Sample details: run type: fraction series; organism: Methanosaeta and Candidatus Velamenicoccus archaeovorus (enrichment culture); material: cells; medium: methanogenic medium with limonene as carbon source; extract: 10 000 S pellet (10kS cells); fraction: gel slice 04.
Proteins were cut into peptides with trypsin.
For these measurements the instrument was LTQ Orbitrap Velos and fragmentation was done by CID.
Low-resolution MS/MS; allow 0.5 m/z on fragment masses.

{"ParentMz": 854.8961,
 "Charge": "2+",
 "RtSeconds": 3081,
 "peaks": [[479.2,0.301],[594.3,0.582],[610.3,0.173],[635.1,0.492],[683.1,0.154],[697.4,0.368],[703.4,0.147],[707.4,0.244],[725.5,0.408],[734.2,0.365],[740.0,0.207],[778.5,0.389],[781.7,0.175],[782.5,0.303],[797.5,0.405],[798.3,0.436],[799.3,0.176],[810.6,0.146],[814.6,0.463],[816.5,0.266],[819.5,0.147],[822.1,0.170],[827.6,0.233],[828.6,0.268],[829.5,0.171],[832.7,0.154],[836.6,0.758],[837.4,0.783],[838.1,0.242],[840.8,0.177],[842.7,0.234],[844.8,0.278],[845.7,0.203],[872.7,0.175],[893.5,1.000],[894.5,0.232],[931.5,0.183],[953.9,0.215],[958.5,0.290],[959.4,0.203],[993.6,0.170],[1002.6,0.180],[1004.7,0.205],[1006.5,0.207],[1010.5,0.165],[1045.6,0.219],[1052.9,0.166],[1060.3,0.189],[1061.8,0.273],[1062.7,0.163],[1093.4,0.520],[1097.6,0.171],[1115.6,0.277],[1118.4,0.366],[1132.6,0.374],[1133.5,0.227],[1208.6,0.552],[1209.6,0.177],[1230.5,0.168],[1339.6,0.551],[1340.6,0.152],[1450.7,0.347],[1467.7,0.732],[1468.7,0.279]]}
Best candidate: IQQMDSIDALDSMNK (confidence 99%)
PTMs: none | Backbone bonds with an ion: 10 of 14 | Measured neutral mass: 1707.778 Da | Order not shown by the fragments: I1-Q2, S12-K15
Labelled peaks: [(479.2, "y4"), (594.3, "y5"), (703.4, "b6"), (707.4, "y6"), (734.2, "y13^2"), (778.5, "y7"), (798.3, "y14^2 or b7-18"), (816.5, "b7"), (893.5, "y8"), (894.5, "y8+i"), (931.5, "b8"), (1002.6, "b9"), (1006.5, "y9"), (1093.4, "y10"), (1097.6, "b10-18"), (1115.6, "b10"), (1208.6, "y11"), (1209.6, "y11+i"), (1230.5, "b11"), (1339.6, "y12"), (1340.6, "y12+i"), (1467.7, "y13"), (1468.7, "y13+i")]